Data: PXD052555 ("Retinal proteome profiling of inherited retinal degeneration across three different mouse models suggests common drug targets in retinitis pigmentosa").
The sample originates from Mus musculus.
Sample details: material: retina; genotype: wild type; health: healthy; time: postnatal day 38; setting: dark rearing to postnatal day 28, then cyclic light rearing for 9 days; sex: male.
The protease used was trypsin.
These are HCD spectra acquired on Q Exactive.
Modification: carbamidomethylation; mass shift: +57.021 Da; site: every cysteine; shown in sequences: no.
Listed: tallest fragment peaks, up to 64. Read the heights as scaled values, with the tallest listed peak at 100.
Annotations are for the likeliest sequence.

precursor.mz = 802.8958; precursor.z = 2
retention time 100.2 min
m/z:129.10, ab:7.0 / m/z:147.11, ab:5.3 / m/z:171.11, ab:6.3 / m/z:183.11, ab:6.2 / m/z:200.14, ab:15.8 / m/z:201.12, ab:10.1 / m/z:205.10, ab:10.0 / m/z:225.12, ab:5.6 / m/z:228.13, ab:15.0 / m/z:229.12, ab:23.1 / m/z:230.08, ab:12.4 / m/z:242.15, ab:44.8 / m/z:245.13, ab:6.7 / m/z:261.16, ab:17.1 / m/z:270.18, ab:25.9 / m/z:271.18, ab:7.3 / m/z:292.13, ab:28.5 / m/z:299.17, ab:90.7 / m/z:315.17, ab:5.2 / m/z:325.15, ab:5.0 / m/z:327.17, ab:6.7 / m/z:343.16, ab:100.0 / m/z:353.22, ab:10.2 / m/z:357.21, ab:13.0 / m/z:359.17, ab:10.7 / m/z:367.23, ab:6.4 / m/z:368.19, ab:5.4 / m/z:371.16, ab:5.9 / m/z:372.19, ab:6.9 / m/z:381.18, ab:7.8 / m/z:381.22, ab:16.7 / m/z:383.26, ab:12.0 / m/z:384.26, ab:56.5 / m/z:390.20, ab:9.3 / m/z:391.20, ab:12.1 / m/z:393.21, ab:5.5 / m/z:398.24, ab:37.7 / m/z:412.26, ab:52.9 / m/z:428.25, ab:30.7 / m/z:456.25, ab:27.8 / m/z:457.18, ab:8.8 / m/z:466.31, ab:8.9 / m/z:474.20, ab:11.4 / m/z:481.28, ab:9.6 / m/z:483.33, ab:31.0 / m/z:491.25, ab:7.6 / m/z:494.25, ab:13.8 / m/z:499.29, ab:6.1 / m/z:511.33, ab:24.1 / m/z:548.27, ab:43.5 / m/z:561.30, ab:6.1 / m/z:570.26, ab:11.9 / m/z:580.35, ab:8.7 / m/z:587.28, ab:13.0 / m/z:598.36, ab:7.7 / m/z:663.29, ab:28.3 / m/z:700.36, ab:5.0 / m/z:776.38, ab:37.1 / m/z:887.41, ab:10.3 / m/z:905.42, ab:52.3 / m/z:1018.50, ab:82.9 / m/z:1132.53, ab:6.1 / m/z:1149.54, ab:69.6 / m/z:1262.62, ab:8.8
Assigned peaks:
  147.11 y1 +K
  261.16 y2 +N
  390.20 y3 +E
  491.25 y4 +T
  548.27 y5 +G
  663.29 y6 +D
  776.38 y7 +L
  905.42 y8 +E
  1018.50 y9 +L
  1149.54 y10 +M
  1262.62 y11 +L
  229.12 b2 +LD
  343.16 b3 +N
  456.25 b4 +L
  587.28 b5 +M
  700.36 b6 +L
  129.10 y1-H2O
  372.19 y3-H2O
  887.41 y8-H2O
  325.15 b3-H2O
  570.26 b5-NH3
  201.12 a2
  315.17 a3
  428.25 a4
  200.14 int NL-CO
  228.13 int NL
  230.08 int DN
  245.13 int LM
  359.17 int NLM
  474.20 int DNLM
Interpretation: LDNLMLELDGTENK
Reliability: high, 99%
Formula: C67H113N17O26S
Calculated mass: 1603.7763 Da
Error: +0.4 ppm
Share of listed intensity explained: 53%
Protein's organism: Mus musculus
Observed mass: 1603.777 Da
Order not fixed by the main ion series: L1-D2